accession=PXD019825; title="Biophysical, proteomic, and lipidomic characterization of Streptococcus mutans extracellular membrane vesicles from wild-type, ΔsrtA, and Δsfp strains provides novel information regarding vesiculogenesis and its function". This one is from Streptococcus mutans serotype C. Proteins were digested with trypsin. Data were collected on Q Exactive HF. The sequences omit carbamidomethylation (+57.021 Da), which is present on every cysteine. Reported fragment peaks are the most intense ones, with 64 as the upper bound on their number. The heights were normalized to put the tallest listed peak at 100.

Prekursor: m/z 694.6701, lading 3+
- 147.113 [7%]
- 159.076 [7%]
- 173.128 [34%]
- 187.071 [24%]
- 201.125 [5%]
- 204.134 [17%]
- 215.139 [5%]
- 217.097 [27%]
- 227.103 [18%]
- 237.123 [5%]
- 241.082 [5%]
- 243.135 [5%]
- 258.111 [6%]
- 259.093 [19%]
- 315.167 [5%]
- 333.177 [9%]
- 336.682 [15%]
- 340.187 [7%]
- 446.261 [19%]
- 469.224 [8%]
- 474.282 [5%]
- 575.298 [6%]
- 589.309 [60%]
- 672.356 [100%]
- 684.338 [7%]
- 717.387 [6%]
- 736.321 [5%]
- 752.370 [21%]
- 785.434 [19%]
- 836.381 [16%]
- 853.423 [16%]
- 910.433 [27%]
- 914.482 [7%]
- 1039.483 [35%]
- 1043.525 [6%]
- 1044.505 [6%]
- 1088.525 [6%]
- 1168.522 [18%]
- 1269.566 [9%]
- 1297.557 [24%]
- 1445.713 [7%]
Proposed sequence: RVFADYTGEEELPELEGK
Confidence: very strong
Formula: C92H140N22O33
Monoisotopic mass: 2080.9953 Da
Mass error: -3.3 ppm
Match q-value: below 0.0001
Organism: Streptococcus mutans
Assignments:
147.113  y1+
159.076  int(TG)
187.071  int(AD)
204.134  y2+
215.139  int(EL-CO)
227.103  int(PE)
241.082  int(EE-H2O)
243.135  int(EL)
259.093  int(EE)
315.167  y3-H2O+
333.177  y3+
336.682  y6++
340.187  int(ELP)
446.261  y4+
474.282  b4+
575.298  y5+
589.309  b5+
672.356  y6+
752.370  b6+
785.434  y7+
853.423  b7+
910.433  b8+
914.482  y8+
1039.483  b9+
1043.525  y9+
1168.522  b10+
1269.566  a11+
1297.557  b11+